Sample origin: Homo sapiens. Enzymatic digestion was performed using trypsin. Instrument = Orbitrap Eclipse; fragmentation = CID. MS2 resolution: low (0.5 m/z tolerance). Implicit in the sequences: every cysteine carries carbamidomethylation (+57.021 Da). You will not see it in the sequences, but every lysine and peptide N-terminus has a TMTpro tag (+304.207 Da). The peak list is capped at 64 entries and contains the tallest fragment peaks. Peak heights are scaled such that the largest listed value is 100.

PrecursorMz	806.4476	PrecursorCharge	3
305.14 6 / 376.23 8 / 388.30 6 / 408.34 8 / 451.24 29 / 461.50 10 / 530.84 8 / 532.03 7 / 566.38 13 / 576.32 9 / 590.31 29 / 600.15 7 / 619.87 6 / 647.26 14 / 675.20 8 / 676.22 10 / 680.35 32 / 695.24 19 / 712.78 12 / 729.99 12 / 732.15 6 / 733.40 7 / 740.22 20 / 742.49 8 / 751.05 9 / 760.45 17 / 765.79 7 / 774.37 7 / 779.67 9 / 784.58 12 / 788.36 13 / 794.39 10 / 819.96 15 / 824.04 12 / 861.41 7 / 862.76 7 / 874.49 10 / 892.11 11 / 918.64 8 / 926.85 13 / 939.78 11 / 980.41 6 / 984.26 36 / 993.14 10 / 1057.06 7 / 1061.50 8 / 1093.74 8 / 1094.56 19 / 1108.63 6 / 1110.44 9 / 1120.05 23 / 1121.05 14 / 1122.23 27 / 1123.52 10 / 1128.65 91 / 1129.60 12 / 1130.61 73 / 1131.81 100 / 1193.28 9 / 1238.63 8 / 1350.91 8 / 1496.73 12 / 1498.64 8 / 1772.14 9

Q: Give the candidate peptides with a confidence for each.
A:
1. ALKEEGNQCVNDK, probability 99%

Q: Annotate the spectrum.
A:
| m/z | ion |
|---|---|
| 984.26 | b12^2 |
| 680.35 | y3 |
| 451.24 | y1 |
| 590.31 | b5^2 |
| 740.22 | b8^2 |
| 819.96 | b9^2 |
| 926.85 | b11^2 |
| 566.38 | y2 |
| 1496.73 | y10 |
| 676.22 | b7^2 |
| 461.50 | b3^2 or a2 |
| 779.67 | y4 |
| 1238.63 | y8 |
| 376.23 | b1 |
| 1350.91 | b7 |
| 619.87 | y8^2 |

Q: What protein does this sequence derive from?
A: Sperm-associated antigen 1 (SPAG1, Q07617), residues 625 to 637.

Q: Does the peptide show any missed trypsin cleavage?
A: 1; cleavage was missed after K3.

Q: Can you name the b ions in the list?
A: b1, b5, b7, b8, b9, b11 and b12.

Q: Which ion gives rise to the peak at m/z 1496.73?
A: mz=1496.73; ion=y10; description=the last 10 residues (EEGNQCVNDK), charge 1+